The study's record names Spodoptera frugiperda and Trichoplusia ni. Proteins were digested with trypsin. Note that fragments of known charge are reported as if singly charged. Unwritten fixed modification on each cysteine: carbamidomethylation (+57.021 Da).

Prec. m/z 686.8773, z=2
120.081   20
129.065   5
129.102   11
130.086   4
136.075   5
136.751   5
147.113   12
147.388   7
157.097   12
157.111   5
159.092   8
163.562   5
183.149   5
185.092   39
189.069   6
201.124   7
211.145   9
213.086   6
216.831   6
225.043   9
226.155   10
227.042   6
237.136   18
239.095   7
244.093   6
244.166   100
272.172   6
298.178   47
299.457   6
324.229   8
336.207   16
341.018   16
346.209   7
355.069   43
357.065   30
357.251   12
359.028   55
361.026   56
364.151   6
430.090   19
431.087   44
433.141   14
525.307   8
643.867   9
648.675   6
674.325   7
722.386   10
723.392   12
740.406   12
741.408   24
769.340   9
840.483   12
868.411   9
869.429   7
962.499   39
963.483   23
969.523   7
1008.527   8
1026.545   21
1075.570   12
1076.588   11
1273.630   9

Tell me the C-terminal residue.
Lysine (K).

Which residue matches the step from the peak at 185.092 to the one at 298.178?
That is a gap of 113.086, so it matches leucine or isoleucine (L/I) (residue mass 113.084).

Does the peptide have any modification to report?
None to report.

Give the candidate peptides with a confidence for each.
SPLLNQSFEIPK
Estimated probability: 99%

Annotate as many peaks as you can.
244.166 [y2], 298.178 [b3], 185.092 [b2], 962.499 [y8], 120.081 [imm. F], 357.251 [y3], 1075.570 [y9], 157.097 [a2], 740.406 [b7], 147.113 [y1], 129.102 [y1-H2O], 722.386 [b7-H2O], 226.155 [y2-H2O], 525.307 [b5], 324.229 [int(PLL)], 364.151 [int(SFE)], 130.086 [y1-NH3]